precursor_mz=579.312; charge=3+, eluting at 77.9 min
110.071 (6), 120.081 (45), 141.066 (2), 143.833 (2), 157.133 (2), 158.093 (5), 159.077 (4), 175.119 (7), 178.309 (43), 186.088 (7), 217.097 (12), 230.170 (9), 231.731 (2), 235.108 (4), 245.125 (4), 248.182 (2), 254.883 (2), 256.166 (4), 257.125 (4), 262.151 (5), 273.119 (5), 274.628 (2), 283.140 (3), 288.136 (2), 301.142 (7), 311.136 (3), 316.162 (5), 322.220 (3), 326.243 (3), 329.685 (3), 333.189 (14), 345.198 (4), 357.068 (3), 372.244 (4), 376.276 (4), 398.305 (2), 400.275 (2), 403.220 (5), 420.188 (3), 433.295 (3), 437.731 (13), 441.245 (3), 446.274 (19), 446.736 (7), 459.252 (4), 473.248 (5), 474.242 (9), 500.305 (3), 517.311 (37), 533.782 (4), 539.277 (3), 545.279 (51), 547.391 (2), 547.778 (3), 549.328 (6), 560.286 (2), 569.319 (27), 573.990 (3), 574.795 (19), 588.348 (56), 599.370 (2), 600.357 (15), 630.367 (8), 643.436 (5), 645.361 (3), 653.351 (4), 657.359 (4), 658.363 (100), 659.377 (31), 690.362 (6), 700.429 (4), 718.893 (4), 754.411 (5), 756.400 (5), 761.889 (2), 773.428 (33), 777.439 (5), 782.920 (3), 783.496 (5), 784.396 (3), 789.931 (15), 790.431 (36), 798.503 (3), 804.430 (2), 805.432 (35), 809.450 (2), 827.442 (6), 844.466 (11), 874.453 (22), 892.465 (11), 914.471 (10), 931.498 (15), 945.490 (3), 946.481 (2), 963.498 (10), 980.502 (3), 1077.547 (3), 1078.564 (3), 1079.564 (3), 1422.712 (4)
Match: (+229.16)-DEALFSANAAALASR
Reliability: 99%
Formula: C72[13C]4H123N20[15N]O25
Theoretical neutral mass: 1734.9104 Da
Matched intensity: 62%
Backbone bonds with an ion: 14 of 14
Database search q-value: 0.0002
Neutral mass: 1734.914 Da
Order not fixed by the main ion series: none
Peak assignments: Imm-F at 120.081, SA-H2O internal at 141.066, y1-NH3 at 158.093, SA internal at 159.077, y1 at 175.119, AN internal at 186.088, FS-H2O internal at 217.097, tag ion at 230.170, FS internal at 235.108, y2-NH3 at 245.125, AAL internal at 256.166, ANA internal at 257.125, y2 at 262.151, SAN internal at 273.119, y3-NH3 at 316.162, y3 at 333.189, b1 at 345.198, FSAN internal at 420.188, y4 at 446.274, b2 at 474.242, y5 at 517.311, b3 at 545.279, y6 at 588.348, a4 at 630.367, b4 at 658.363, y8-NH3 at 756.400, y8 at 773.428, a5 at 777.439, b5 at 805.432, y9-NH3 at 827.442, y9 at 844.466, b6-H2O at 874.453, b6 at 892.465, y10-NH3 at 914.471, y10 at 931.498, b7-H2O at 945.490, b7 at 963.498, b8 at 1077.547, y11 at 1078.564, y11 M+1 at 1079.564

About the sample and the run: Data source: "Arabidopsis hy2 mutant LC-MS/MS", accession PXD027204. Source species: Arabidopsis thaliana. The sample: strain: Col-4; material: seedlings; genotype: wild type; medium: half-strength Murashige and Skoog, 1% sucrose, agar; fraction: 5. Digested with trypsin. The fragmentation method was HCD, and the measurements were made on Orbitrap Fusion Lumos.